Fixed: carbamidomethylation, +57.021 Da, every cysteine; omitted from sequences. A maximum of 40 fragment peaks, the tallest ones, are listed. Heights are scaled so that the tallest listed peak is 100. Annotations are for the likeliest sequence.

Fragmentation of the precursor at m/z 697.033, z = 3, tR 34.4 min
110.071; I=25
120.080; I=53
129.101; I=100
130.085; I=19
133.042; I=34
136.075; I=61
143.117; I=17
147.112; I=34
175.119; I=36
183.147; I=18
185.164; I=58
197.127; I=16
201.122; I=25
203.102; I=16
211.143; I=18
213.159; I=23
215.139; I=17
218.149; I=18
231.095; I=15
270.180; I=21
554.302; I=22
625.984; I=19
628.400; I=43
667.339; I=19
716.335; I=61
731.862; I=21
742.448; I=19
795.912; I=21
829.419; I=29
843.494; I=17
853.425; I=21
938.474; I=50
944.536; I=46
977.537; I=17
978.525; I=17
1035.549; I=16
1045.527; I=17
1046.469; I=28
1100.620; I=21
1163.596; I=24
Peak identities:
147.112	y_1
218.149	y_2
628.400	y_6
742.448	y_7
843.494	y_8
944.536	y_9
1100.620	y_11
716.335	b_7
829.419	b_8
1046.469	b_10
129.101	y_1-H2O
130.085	y_1-NH3
201.122	y_2-NH3
270.180	GVI internal
133.042	C(cam) immonium
Ranked matches:
1. KANDMGVICGVTTNPSLIAK (firm)
Modified residues: only the fixed ones; Calculated mass: 2088.0707 Da; Share of listed intensity explained: 45%; Measured neutral mass: 2088.077 Da; Order not fixed by the main ion series: K1-V7, P15-I18

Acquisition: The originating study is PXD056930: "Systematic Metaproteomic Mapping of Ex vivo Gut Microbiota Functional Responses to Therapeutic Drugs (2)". The sample: organism: human gut metagenome; material: feces (ex vivo cultured gut microbiota). The peptides result from digestion with trypsin. Recorded with HCD fragmentation (instrument: Orbitrap Exploris 480).